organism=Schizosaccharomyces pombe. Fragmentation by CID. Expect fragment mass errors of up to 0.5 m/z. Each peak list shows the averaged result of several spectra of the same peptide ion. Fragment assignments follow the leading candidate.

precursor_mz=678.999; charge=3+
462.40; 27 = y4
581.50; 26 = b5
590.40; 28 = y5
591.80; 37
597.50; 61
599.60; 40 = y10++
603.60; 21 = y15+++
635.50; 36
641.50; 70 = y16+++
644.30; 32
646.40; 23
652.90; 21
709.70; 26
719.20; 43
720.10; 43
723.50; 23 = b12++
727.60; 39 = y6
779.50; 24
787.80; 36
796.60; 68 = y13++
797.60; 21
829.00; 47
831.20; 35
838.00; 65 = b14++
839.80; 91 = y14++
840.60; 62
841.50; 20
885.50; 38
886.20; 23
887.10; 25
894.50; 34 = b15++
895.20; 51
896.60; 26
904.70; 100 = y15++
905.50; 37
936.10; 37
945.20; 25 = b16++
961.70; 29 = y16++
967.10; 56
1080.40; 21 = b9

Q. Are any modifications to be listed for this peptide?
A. Nope.

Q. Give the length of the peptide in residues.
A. Its length is 17 residues.

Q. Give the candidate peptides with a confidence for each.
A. {"LNESHQELENNHQTITK": "near certain, 99%"}

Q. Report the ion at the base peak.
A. The peak at m/z 904.70 is assigned to y15++, which represents the last 15 residues (ESHQELENNHQTITK), charge 2+.